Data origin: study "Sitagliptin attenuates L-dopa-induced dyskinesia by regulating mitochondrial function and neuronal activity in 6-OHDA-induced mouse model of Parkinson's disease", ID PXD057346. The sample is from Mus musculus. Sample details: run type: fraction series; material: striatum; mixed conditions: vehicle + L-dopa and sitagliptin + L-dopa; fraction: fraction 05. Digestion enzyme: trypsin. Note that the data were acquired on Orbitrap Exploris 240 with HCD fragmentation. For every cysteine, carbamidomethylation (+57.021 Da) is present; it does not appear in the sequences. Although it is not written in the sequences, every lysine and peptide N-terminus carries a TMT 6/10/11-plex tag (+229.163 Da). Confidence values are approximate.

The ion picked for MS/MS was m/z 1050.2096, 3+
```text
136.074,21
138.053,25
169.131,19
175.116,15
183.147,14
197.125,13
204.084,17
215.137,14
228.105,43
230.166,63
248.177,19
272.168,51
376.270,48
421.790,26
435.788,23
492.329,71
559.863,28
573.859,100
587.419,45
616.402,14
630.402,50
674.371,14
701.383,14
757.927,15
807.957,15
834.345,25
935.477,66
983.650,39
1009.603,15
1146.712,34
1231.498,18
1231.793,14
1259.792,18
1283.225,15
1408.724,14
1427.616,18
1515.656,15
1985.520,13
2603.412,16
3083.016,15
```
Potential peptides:
1. KPSVLYLPLTSPVAQM[+15.9949]DACMAEPR (prob. 0.90)
Chemical formula: C133[13C]8H232N32[15N]2O40S3 | Calculated mass: 3147.6536 Da | Bonds covered: 8 of 23 | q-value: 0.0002 | Measured neutral mass: 3147.607 Da
Ions assigned:
```text
136.074,21 [imm Y]
138.053,25 [n/a]
169.131,19 [internal PV-CO]
175.116,15 [y1]
183.147,14 [n/a]
197.125,13 [internal PV]
204.084,17 [n/a]
215.137,14 [internal LT]
228.105,43 [n/a]
230.166,63 [cleaved tag]
248.177,19 [n/a]
272.168,51 [y2]
376.270,48 [n/a]
421.790,26 [n/a]
435.788,23 [b4++]
492.329,71 [b5++]
559.863,28 [n/a]
573.859,100 [b6++]
587.419,45 [b1]
616.402,14 [n/a]
630.402,50 [b7++]
674.371,14 [n/a]
701.383,14 [n/a]
757.927,15 [n/a]
807.957,15 [n/a]
834.345,25 [y7]
935.477,66 [n/a]
983.650,39 [b5]
1009.603,15 [n/a]
1146.712,34 [b6]
1231.498,18 [y11-CH4SO]
1231.793,14 [a7]
1259.792,18 [b7]
1283.225,15 [n/a]
1408.724,14 [n/a]
1427.616,18 [y13-CH4SO]
1515.656,15 [n/a]
1985.520,13 [n/a]
2603.412,16 [n/a]
3083.016,15 [n/a]
```